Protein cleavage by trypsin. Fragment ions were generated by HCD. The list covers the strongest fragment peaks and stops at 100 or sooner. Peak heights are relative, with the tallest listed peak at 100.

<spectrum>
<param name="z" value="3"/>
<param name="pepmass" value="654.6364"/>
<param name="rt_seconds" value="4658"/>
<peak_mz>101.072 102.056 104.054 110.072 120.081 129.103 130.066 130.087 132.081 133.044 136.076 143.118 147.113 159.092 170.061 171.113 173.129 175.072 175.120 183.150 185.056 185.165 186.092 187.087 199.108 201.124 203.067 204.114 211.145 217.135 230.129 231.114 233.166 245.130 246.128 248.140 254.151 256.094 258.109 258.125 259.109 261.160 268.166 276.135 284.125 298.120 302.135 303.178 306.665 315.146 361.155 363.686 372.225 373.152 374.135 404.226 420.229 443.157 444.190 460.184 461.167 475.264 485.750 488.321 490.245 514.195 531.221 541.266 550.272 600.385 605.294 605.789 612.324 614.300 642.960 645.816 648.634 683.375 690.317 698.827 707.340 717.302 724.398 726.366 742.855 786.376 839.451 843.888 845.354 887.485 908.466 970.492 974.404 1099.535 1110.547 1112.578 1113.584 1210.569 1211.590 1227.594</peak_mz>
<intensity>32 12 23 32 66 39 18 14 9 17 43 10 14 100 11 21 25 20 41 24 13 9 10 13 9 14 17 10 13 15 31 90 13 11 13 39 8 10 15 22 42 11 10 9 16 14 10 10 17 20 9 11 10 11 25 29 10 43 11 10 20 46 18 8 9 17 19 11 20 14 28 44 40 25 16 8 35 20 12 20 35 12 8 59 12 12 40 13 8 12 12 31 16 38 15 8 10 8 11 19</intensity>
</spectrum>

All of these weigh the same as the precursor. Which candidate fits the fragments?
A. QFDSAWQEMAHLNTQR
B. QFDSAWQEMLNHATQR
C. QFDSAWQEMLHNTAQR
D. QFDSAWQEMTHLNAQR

B

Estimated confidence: very high, 99%
Assignments: 175.120 y1, 303.178 y2, 404.226 y3, 475.264 y4, 612.324 y5, 306.665 y5^2+, 726.366 y6, 363.686 y6^2+, 839.451 y7, 420.229 y7^2+, 970.492 y8, 485.750 y8^2+, 1099.535 y9, 550.272 y9^2+, 1227.594 y10, 614.300 y10^2+, 707.340 y11^2+, 742.855 y12^2+, 786.376 y13^2+, 843.888 y14^2+, 276.135 b2, 541.266 y9-H2O^2+, 1210.569 y10-NH3, 605.294 y10-H2O^2+, 605.789 y10-NH3^2+, 698.827 y11-NH3^2+, 258.125 b2-H2O, 259.109 b2-NH3, 373.152 b3-H2O, 374.135 b3-NH3, 460.184 b4-H2O, 461.167 b4-NH3, 531.221 b5-H2O, 717.302 b6-H2O, 845.354 b7-H2O, 974.404 b8-H2O, 101.072 a1, 248.140 a2, 648.634 precursor-H2O^3+, 175.072 internal DS-CO, 185.056 internal DS-H2O, 203.067 internal DS, 258.109 internal QE, 315.146 internal WQ, 444.190 internal WQE, 102.056 Imm-E, 104.054 Imm-M, 110.072 Imm-H, 120.081 Imm-F, 159.092 Imm-W